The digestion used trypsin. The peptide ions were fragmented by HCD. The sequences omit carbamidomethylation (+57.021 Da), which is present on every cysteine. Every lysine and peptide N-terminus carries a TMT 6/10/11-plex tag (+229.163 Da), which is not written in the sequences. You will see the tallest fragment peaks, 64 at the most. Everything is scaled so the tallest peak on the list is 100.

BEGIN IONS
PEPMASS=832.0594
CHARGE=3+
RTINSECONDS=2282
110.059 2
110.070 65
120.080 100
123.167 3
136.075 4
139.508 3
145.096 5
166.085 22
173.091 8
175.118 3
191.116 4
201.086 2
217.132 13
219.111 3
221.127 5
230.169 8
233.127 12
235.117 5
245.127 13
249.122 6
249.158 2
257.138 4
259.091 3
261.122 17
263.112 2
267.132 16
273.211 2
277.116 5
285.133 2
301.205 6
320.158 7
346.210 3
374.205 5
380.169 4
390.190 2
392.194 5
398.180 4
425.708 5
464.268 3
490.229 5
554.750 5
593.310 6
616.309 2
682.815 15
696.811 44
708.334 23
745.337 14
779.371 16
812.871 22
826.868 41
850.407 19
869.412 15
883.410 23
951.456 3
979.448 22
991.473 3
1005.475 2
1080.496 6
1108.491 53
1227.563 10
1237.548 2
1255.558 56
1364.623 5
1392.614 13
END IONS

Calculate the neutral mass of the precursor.
Subtract 1.00728 from the m/z and multiply the result by 3: 2493.156 Da.

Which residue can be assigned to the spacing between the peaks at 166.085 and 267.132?
The gap is 101.047, which matches threonine (T), residue mass 101.048.

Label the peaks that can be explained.
immonium F (120.080) | immonium H (110.070) | b9 (1255.558) | b8 (1108.491) | b10(2+) (696.811) | b12(2+) (826.868) | b13(2+) (883.410) | b4 (708.334) | y1 (166.085) | b7 (979.448) | b6 (850.407) | int. PY (261.122) | b5 (779.371) | y2 (267.132) | b11(2+) (745.337) | b10 (1392.614) | int. PF (245.127) | int. PF-CO (217.132) | int. PY-CO (233.127) | a9 (1227.563) | tag ion (230.169) | int. AT (173.091) | y3-H2O (320.158) | a8 (1080.496) | b1 (301.205) | b3 (593.310) | y2-H2O (249.122) | int. HP (235.117) | int. EF (277.116) | int. PFF (392.194) | int. PYI (374.205) | int. AT-CO (145.096) | a10 (1364.623) | immonium Y (136.075) | int. FH-CO (257.138) | int. FA-CO (191.116) | int. HPY (398.180) | int. EE (259.091) | int. FA (219.111) | b2 (464.268) | a7 (951.456) | b9-H2O (1237.548) | int. AE (201.086) | int. FH (285.133) | a1 (273.211) | b15(2+) (1005.475)

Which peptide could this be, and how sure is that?
#1 AYEDAAEEFHPYIPFFATF	99%

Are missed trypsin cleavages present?
None.

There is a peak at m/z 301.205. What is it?
m/z 301.205 is labelled b1, which refers to the first residue (A), charge 1+.

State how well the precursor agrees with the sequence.
Theory gives m/z 832.0650; the error is then -6.7 ppm.

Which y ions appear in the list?
y1 and y2.